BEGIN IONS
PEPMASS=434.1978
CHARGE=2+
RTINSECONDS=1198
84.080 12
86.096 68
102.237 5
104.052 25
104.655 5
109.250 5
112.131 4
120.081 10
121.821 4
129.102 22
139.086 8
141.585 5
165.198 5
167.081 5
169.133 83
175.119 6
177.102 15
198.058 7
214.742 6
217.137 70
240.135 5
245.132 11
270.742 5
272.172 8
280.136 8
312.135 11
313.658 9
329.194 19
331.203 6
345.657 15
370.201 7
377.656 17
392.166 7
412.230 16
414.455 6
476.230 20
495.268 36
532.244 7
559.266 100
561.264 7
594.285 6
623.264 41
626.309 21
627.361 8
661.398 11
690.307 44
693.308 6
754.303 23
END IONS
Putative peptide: LMM[+15.9949]M[+15.9949]GPR (confidence 99%)
Modifications: oxidation on M3 and oxidation on M4
Monoisotopic mass: 866.3813 Da
Explained intensity: 60%
Backbone bonds with an ion: 6 of 6
Measured neutral mass: 866.381 Da
Order not shown by the fragments: none
Assigned peaks:
immonium L/I: 86.096
immonium M: 104.052
y_1: 175.119
a_2: 217.137
b_2: 245.132
y_2: 272.172
y_5-64^2+: 280.136
y_5^2+: 312.135
y_3: 329.194
y_6-64^2+: 345.657
y_6^2+: 377.656
b_3: 392.166
y_4-64: 412.230
y_4: 476.230
y_5-64: 559.266
y_5: 623.264
y_6-64: 690.307
y_6: 754.303

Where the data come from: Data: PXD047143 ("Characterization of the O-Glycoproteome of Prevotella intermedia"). Sample origin: Prevotella intermedia ATCC 25611 = DSM 20706. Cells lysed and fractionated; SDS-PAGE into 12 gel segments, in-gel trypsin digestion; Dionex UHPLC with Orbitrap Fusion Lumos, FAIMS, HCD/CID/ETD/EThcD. Sample conditions: strain: ATCC 25611. Digestion enzyme: trypsin. The instrument was Orbitrap Fusion Lumos.